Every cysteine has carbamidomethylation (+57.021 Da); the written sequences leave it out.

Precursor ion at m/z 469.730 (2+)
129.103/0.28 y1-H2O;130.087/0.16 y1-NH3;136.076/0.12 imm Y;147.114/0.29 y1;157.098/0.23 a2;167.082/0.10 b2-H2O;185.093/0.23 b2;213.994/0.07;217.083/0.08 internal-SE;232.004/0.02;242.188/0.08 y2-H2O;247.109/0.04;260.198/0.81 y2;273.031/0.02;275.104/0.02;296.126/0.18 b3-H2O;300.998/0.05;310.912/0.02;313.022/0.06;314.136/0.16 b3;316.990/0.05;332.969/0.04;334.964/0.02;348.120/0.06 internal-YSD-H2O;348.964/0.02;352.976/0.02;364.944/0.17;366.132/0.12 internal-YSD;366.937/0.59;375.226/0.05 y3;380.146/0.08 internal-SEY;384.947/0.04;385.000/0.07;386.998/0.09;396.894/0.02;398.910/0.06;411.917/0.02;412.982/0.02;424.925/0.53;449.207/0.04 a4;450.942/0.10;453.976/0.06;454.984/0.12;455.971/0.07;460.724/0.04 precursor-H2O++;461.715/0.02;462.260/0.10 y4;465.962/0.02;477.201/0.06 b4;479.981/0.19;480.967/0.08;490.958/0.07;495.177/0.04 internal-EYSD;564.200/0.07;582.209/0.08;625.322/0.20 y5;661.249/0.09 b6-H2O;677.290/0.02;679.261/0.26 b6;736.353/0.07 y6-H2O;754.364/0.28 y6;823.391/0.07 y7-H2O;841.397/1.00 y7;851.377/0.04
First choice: PSEYSDLK (99%)
Mods: none
Calculated monoisotopic mass: 937.4393 Da
Intensity explained: 64%
Cleavages seen: 7 of 7
From protein: Serine/threonine-protein kinase PAK 5 (PAK5, Q9P286)
Residues: 209-216
Residues whose order the peaks leave open: none

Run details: The sample was obtained from Homo sapiens. Proteolytic enzyme: trypsin. Fragmentation mode: HCD.